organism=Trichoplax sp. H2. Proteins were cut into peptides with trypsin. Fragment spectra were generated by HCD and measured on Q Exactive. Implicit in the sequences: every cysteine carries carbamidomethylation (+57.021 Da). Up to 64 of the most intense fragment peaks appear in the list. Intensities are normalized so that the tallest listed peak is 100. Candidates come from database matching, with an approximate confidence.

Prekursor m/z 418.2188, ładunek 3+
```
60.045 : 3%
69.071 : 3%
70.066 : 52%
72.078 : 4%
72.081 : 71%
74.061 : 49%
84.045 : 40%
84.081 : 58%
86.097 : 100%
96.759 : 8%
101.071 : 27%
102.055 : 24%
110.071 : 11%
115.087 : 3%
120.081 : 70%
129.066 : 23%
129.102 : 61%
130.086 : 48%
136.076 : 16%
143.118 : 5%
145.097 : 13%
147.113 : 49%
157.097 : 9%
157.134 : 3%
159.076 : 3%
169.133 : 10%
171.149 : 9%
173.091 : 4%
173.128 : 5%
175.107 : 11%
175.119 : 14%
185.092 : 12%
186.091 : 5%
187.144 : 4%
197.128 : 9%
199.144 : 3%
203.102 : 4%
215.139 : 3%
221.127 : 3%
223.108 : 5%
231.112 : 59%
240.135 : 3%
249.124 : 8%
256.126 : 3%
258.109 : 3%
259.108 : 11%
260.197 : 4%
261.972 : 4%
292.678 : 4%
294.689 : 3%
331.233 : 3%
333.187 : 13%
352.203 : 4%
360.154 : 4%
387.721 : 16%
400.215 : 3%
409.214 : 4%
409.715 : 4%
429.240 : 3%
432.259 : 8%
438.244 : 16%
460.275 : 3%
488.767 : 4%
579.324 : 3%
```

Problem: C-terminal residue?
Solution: Lysine, written K.

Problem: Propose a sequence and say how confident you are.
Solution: {"EFTTADKEAIK": 0.99}

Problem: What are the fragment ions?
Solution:
m/z 86.097: Imm-L/I
m/z 120.081: Imm-F
m/z 129.102: y(1)-H2O
m/z 84.081: Imm-K-NH3
m/z 74.061: y(1)^2+
m/z 147.113: y(1)
m/z 130.086: y(1)-NH3
m/z 84.045: Imm-E-H2O
m/z 102.055: a(1)
m/z 438.244: y(8)^2+
m/z 387.721: y(7)^2+
m/z 145.097: int. TA-CO
m/z 185.092: int. TT-H2O
m/z 175.107: int. TT-CO
m/z 259.108: b(2)-H2O
m/z 249.124: a(2)
m/z 173.091: int. TA
m/z 352.203: y(6)^2+
m/z 260.197: y(2)
m/z 203.102: int. TT
m/z 488.767: y(9)^2+
m/z 360.154: b(3)-H2O
m/z 331.233: y(3)
m/z 294.689: y(5)^2+
m/z 460.275: y(4)
m/z 429.240: y(8)-H2O^2+

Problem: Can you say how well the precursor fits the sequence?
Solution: Error in ppm: -0.1 (calculated m/z 418.2188).

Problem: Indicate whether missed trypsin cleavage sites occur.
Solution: Count: 1. Location: after K7.

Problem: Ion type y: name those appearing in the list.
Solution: y1, y2, y3, y4, y5, y6, y7, y8 and y9.

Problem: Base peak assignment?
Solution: m/z 86.097 is assigned as Imm-L/I, that is, the immonium ion of leucine or isoleucine.